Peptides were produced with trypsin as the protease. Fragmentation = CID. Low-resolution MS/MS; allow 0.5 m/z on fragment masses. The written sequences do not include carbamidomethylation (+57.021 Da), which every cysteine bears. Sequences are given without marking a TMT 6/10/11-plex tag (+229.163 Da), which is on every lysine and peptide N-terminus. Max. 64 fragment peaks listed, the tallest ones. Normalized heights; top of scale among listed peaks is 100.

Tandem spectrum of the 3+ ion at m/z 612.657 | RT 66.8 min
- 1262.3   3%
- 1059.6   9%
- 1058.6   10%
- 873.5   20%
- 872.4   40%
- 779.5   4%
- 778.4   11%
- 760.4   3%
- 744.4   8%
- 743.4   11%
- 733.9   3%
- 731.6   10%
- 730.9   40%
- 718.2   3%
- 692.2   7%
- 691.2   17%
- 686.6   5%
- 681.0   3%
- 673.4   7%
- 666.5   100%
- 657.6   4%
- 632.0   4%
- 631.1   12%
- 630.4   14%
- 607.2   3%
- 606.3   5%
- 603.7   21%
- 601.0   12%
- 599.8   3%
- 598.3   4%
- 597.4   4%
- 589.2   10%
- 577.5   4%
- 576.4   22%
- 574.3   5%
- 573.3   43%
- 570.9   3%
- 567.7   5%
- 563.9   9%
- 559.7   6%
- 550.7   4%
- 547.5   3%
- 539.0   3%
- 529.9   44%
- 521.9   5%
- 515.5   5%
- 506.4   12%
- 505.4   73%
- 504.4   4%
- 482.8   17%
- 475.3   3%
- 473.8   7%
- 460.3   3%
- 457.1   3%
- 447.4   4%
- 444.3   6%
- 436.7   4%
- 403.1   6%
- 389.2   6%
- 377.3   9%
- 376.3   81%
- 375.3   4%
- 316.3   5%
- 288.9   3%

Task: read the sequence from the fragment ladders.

Precursor: m/z 612.657; charge: 3+; neutral mass: 1834.949 Da.

y ladder from the C-terminus, baseline water + proton = 19.018:
y1 376.3: +357.3 = K(+229.16)
y2 505.4: +129.1 = E
y3 576.4: +71.0 = A
y4 691.2: +114.8 = D
y5 778.4: +87.2 = S
Remainder from the last y ion to MH+: 1057.6 = an unassigned stretch

b series read N-terminus first; origin at a proton (1.007):
b2 444.3: +443.3 = a gap (could be D + V, or L/I + T, after taking off the terminal +229.16, in either order)
b3 630.4: +186.1 = W
b4 743.4: +113.0 = L/I
b5 872.4: +129.0 = E
b6 1058.6: +186.2 = W

Combined: <443.3>WLEWSDAEK. These steps give only the mass of each gap. Leu and Ile weigh the same, so both are written L.

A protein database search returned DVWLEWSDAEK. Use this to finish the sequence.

Gap 443.3 -> [+229.1629]-DV (443.258)
Its calculated mass is 1834.951 Da, and the precursor gives 1834.949.

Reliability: confident, 99%
Matched peaks:
666.5	b9^2
376.3	y1
505.4	y2
529.9	b6^2
573.3	b7^2
872.4	b5
730.9	b10^2
576.4	y3
603.7	y8^2
873.5	b5 13C
482.8	y6^2
691.2	y4
630.4	b3
506.4	y2 13C
631.1	b8^2
743.4	b4
778.4	y5
1058.6	b6
377.3	y1 13C
1059.6	b6 13C
473.8	y6-18^2
692.2	y4 13C
673.4	y4-18
444.3	b2
779.5	y5 13C
436.7	b5^2
577.5	y3 13C
547.5	y7^2
760.4	y5-18